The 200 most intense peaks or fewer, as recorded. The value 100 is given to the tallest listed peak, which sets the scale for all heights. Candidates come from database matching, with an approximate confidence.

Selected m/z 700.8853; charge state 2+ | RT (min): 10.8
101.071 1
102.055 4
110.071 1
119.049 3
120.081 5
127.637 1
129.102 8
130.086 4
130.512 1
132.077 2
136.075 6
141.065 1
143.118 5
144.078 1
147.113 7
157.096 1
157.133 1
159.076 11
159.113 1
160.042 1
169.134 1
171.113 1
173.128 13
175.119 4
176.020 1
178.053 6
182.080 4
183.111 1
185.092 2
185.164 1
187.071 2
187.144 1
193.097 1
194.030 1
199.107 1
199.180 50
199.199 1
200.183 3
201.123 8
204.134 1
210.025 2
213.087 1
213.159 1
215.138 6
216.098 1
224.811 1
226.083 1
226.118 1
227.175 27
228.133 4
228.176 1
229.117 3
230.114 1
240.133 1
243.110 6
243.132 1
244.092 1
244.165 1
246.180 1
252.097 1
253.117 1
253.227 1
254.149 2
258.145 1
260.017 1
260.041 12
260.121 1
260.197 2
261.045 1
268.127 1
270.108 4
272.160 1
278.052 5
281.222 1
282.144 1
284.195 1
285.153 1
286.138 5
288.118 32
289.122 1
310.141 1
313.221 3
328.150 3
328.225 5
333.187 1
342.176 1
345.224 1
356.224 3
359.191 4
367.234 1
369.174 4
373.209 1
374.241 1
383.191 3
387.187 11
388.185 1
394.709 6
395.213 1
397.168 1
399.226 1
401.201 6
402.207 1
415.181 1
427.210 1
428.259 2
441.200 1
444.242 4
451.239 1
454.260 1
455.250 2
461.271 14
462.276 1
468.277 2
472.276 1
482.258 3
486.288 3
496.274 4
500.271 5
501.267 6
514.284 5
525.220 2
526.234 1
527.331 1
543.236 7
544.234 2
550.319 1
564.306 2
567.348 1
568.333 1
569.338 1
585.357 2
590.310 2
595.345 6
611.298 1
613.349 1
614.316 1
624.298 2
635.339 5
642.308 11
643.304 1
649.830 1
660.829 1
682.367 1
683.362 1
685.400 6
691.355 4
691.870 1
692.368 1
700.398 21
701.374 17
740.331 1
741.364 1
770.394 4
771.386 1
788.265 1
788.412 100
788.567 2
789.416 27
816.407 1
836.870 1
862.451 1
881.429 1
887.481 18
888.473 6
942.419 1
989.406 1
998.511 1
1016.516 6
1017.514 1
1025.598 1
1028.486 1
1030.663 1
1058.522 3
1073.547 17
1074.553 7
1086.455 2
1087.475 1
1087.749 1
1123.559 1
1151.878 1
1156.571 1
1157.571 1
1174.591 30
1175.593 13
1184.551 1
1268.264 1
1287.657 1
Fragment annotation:
  147.113 y1 +K
  246.180 y2 +V
  374.241 y3 +Q
  461.271 y4 +S
  590.310 y5 +E
  691.355 y6 +T
  788.412 y7 +P
  394.709 y7(2+)
  887.481 y8 +V
  444.242 y8(2+)
  1016.516 y9 +E
  1073.547 y10 +G
  1174.591 y11 +T
  1287.657 y12 +L
  227.175 b2 +LL
  328.225 b3 +T
  514.284 b5 +GE
  613.349 b6 +V
  129.102 y1-H2O
  130.086 y1-NH3
  770.394 y7-H2O
  771.386 y7-NH3
  998.511 y9-H2O
  1156.571 y11-H2O
  635.339 y12-H2O(2+)
  367.234 b4-H2O
  496.274 b5-H2O
  595.345 b6-H2O
  199.180 a2
  486.288 a5
  585.357 a6
  691.870 precursor-H2O(2+)
  692.368 precursor-NH3(2+)
  141.065 int TG-H2O
  159.076 int TG
  171.113 int PT-CO
  187.071 int GE
  187.144 int LT-CO
  199.107 int PT
  201.123 int EV-CO
  215.138 int LT
  216.098 int SQ
  228.133 int QV
  229.117 int EV
  254.149 int LTG-H2O
  268.127 int GEV-H2O
  270.108 int TGE-H2O
  272.160 int LTG
  286.138 int GEV
  288.118 int TGE
  310.141 int PTE-H2O
  328.150 int PTE
  383.191 int GEVP
  387.187 int TGEV
  401.201 int LTGE
  415.181 int PTES
  543.236 int PTESQ
  642.308 int PTESQV
  101.071 immonium Q
  102.055 immonium E
  200.183 a2 isotope
  228.176 b2 isotope
  289.122 int TGE isotope
  395.213 y7(2+) isotope
  402.207 int LTGE isotope
  462.276 y4 isotope
  789.416 y7 isotope
  1017.514 y9 isotope
  1074.553 y10 isotope
  1157.571 y11-H2O isotope
  1175.593 y11 isotope
Candidates:
- LLTGEVPTESQVK, 0.99
Mods: none
Calculated mass: 1399.7559 Da
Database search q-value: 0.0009
Source protein: Citrate synthase, mitochondrial (cs, Q553V1)
Organism: Dictyostelium discoideum
Measured neutral mass: 1399.756 Da
Peptide ends: one end was not made by the enzyme

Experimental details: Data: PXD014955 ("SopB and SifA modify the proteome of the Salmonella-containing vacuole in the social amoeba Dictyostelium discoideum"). Species in the dataset: Dictyostelium discoideum and Salmonella enterica subsp. enterica serovar Typhimurium str. 14028S. Conditions of this sample: fraction: gel slice 6. Digested with trypsin. Fragmentation was carried out by HCD, with Q Exactive as the instrument.